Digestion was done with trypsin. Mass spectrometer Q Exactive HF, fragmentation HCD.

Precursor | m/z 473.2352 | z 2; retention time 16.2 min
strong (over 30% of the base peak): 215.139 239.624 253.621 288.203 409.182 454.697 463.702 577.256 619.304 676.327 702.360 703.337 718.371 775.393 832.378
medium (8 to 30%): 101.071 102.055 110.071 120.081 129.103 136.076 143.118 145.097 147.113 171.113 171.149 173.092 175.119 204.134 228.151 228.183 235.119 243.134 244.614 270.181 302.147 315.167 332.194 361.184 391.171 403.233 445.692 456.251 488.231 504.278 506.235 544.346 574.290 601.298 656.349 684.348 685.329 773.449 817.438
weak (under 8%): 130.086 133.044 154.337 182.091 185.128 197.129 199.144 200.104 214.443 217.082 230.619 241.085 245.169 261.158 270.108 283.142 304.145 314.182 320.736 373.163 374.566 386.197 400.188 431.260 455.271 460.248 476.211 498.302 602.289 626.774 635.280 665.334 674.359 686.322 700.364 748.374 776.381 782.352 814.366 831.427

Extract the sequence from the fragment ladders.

The neutral mass calculated from the precursor m/z 473.2352 and charge 2+ is 944.456 Da.

y ladder (C-terminus first), start = water + proton (19.018):
y1 175.119: +156.101 = R
y2 288.203: +113.084 = L/I
y3 403.233: +115.030 = D
y4 460.248: +57.015 = G
y5 574.290: +114.042 = N
y6 703.337: +129.047 = E
y7 832.378: +129.041 = E
The whole peptide (MH+) lies 113.09 above the last y ion, matching L/I

With a calculated mass of 944.456 Da, IEENGDLR is the matched peptide. The ladders do not distinguish L from I.

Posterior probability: 0.99
What each peak is:
- immonium E, 102.055
- y1, 175.119
- a2, 215.139
- b2, 243.134
- y2, 288.203
- y3, 403.233
- y4, 460.248
- y5, 574.290
- y6-H2O, 685.329
- y6, 703.337
- y7-H2O, 814.366
- y7, 832.378